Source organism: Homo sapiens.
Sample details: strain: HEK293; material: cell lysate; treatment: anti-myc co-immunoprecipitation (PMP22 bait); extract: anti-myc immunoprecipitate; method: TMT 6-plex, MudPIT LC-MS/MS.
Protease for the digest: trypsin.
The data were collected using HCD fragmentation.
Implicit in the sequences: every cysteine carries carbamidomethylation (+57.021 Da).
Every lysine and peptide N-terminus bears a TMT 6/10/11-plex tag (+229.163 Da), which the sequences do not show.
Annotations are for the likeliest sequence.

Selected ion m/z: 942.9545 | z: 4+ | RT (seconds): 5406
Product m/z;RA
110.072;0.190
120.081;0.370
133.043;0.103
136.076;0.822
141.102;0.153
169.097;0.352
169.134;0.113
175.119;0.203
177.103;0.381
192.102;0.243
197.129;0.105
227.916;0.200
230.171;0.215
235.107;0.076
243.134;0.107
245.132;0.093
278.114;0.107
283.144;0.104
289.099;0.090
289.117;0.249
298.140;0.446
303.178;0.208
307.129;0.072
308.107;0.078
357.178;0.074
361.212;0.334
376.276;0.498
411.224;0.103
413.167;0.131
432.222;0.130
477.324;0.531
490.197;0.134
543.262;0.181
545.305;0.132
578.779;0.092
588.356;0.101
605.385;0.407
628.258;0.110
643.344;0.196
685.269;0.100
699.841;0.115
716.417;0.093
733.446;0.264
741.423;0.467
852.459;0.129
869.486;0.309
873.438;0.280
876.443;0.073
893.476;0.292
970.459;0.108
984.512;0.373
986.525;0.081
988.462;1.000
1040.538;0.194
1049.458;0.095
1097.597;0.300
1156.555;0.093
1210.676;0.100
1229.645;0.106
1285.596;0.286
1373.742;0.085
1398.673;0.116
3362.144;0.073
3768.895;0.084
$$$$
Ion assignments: 175.119 y1+; 303.178 y2+; 432.222 y3+; 545.305 y4+; 741.423 y6+; 869.486 y7+; 984.512 y8+; 1097.597 y9+; 1210.676 y10+; 1373.742 y11+; 361.212 b1+; 643.344 b4+; 873.438 b6+; 988.462 b7+; 1156.555 b9+; 1285.596 b10+; 1398.673 b11+; 852.459 y7-NH3+; 970.459 b7-H2O+; 141.102 internal PA-CO; 169.097 internal PA; 169.134 internal PV-CO; 197.129 internal PV; 243.134 internal EL; 245.132 internal LM; 278.114 internal NY; 298.140 internal PAE; 357.178 internal LEN; 411.224 internal PAEL; 413.167 internal EDPA; 628.258 internal PGQTED; 136.076 Imm-Y; 230.171 cleaved tag
Top candidate: MPGQTEDPAELMLENYDTMYLLDQPVLEQR 99%
Modifications: only the fixed ones
Chemical formula: C161[13C]4H259N38[15N]O55S3
Calculated mass: 3767.7935 Da
Precursor mass error: -1.2 ppm
Explained intensity: 58%
Backbone bonds with an ion: 17 of 29
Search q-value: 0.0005
Protein's organism: Homo sapiens
Precursor neutral mass: 3767.789 Da
Residues whose order the peaks leave open: P2-Q4, T5-E6, P8-A9, M12-M19, P25-V26